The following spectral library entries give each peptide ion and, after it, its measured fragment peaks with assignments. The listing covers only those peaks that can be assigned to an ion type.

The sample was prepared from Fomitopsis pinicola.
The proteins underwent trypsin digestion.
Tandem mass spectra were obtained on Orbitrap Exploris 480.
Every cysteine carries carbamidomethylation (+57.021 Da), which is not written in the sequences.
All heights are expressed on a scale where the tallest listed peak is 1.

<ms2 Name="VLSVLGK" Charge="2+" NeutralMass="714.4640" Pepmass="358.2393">
<Mz>129.102 130.086 147.113 185.165 187.108 204.134 213.160 300.191 317.217 503.320</Mz>
<rel_int>0.46 0.24 0.42 1.00 0.25 0.60 0.23 0.23 0.58 0.84</rel_int>
<assignment>"y1-H2O+" "y1-NH3+" "y1+" "a2+" "y2-NH3+" "y2+" "b2+" "b3+" "y3+" "y5+"</assignment>
</ms2>
Estimated confidence: very high, 98%

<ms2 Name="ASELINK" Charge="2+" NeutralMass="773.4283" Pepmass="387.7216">
<Mz>129.102 130.086 131.082 141.065 147.113 159.077 244.130 261.154 270.109 357.217 374.241 487.325 616.370 703.400</Mz>
<rel_int>1.00 0.24 0.28 0.11 0.38 0.31 0.13 0.43 0.13 0.10 0.29 0.23 0.24 0.17</rel_int>
<assignment>"y1-H2O+" "y1-NH3+" "a2+" "b2-H2O+" "y1+" "b2+" "y2-NH3+" "y2+" "b3-H2O+" "y3-NH3+" "y3+" "y4+" "y5+" "y6+"</assignment>
</ms2>
Estimated confidence: very high, 99%